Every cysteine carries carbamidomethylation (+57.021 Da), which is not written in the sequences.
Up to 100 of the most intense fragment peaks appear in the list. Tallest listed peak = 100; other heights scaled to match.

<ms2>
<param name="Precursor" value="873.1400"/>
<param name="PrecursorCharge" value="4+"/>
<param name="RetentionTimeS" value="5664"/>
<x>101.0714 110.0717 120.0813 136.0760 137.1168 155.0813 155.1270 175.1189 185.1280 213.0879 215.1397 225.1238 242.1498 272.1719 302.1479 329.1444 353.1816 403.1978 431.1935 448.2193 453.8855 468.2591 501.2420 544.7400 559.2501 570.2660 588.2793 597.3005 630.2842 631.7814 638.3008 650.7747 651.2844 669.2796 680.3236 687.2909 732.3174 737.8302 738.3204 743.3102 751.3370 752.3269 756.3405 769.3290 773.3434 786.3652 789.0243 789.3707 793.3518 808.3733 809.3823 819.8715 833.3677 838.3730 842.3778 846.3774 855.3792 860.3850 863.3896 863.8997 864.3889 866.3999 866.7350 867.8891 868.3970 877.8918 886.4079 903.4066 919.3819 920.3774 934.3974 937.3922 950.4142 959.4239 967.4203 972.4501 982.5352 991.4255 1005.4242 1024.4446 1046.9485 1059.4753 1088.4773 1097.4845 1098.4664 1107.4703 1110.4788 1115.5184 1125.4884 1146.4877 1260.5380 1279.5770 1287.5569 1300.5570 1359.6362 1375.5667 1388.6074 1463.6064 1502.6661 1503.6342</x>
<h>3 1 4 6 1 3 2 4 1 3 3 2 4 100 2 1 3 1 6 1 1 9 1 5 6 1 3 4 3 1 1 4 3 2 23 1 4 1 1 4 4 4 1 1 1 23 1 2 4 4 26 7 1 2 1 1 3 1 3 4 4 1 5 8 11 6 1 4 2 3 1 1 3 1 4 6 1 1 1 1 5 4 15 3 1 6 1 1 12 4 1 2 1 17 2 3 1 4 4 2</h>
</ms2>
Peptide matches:
  YSHSLYSEGTPGFEQAYPDPGPEAAQAHGGDPR selected as M+1 (prob. 85%)
  YSHSLYSEGTPGFEQ(+0.98)AYPDPGPEAAQAHGGDPR (prob. 5%)
Deamidation and a 13C precursor both add about 1 Da.
Modified residues: none | Elemental formula: C153H214N42O53 | Matched intensity: 56% | Protein's organism: Homo sapiens | Precursor neutral mass: 3488.531 Da (M+1 peak)
Peak annotations, taking the likeliest candidate: {"y_1 +R": 175.1189, "y_2 +P": 272.1719, "y_5 +GGD": 501.2420, "y_6 +H": 638.3008, "y_14": 1359.6362, "y_14++": 680.3236, "y_14+++": 453.8855, "y_15++ +D": 737.8302, "y_16++ +P": 786.3652, "y_17++ +Y": 867.8891, "y_18++ +A": 903.4066, "y_22+++": 756.3405, "b_5": 588.2793, "b_6 +Y": 751.3370, "b_7 +S": 838.3730, "b_8 +E": 967.4203, "b_9 +G": 1024.4446, "b_10 +T": 1125.4884, "b_12 +PG": 1279.5770, "b_15++ +FEQ": 842.3778, "b_16++ +A": 877.8918, "b_17++ +Y": 959.4239, "b_5-H2O": 570.2660, "b_10-H2O": 1107.4703, "b_14-H2O++": 769.3290, "b_15-H2O++": 833.3677, "b_17-H2O++": 950.4142, "a_10": 1097.4845, "precursor-H2O++++": 868.3970, "internal PG": 155.0813, "internal PD": 213.0879, "internal PGF": 302.1479, "internal EQA": 329.1444, "internal TPGF": 403.1978, "internal PGFE": 431.1935, "internal PGFEQ": 559.2501, "internal PGFEQA": 630.2842, "immonium Q": 101.0714, "immonium H": 110.0717, "immonium F": 120.0813, "immonium Y": 136.0760}

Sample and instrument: Biological source: Homo sapiens. Enzyme used for proteolysis: trypsin. Which fragmentation method? HCD.